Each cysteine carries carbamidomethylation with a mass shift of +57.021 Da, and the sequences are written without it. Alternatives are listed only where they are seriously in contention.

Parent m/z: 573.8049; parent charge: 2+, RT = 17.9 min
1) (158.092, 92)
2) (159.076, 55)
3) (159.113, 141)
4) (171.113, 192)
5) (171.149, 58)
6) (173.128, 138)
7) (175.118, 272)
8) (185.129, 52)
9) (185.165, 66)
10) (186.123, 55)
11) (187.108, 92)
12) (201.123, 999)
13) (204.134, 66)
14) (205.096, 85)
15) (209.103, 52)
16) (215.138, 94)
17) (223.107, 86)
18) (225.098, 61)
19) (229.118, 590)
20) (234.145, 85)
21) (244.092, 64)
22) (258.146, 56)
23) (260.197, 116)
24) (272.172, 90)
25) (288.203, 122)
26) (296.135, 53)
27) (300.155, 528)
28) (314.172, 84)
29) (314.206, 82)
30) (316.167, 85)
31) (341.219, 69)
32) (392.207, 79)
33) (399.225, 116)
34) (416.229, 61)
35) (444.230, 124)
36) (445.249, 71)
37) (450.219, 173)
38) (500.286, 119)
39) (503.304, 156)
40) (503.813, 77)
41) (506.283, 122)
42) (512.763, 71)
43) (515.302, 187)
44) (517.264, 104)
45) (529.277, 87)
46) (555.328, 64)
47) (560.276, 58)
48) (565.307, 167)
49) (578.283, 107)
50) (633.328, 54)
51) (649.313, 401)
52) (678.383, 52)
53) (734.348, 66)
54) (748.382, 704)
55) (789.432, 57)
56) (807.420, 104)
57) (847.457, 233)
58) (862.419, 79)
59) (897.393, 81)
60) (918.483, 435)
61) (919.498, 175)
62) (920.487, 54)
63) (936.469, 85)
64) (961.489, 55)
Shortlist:
1. DIAVVAQSESK, 99%
Mods: none
Calculated monoisotopic mass: 1145.5928 Da
Mass error: +2.1 ppm
Backbone bonds with an ion: 7 of 10
Identified fragments: 234.145 y2; 450.219 y4; 578.283 y5; 649.313 y6; 748.382 y7; 847.457 y8; 918.483 y9; 229.118 b2; 300.155 b3; 399.225 b4; 201.123 a2; 171.113 int AV; 185.129 int IA; 341.219 int AVVA

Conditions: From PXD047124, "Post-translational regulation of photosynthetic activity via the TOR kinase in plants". The analysed material came from Nicotiana benthamiana. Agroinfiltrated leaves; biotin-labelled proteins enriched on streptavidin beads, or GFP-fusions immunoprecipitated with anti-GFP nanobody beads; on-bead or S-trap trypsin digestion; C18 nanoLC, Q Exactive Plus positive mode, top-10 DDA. The peptides come from proteins digested with trypsin. The peptide ions were fragmented by HCD.